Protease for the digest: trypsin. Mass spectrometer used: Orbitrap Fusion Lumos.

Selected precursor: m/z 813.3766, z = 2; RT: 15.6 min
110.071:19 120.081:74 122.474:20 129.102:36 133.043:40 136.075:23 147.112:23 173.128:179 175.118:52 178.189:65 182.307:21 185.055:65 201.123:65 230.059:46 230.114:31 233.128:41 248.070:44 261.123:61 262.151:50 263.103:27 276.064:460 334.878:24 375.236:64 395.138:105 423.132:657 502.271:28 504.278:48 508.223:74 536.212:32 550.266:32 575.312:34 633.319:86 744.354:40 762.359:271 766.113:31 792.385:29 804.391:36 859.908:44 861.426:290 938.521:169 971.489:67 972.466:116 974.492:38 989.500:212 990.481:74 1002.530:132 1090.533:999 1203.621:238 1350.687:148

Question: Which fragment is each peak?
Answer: 120.081 (imm(F)); 133.043 (a1); 173.128 (int(IS-28)); 175.118 (y1); 201.123 (int(IS)); 230.114 (int(TQ)); 248.070 (a2); 262.151 (y2); 263.103 (int(DF)); 276.064 (b2); 375.236 (y3); 395.138 (a3); 423.132 (b3); 504.278 (y4); 508.223 (a4); 536.212 (b4); 633.319 (y5); 744.354 (y6-18); 762.359 (y6); 861.426 (y7); 971.489 (y8-18); 972.466 (y8-17); 1090.533 (y9); 1203.621 (y10); 1350.687 (y11)

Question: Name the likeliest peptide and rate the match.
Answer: C[Carbamidomethyl]DFITQVEEEISR (confidence 99%)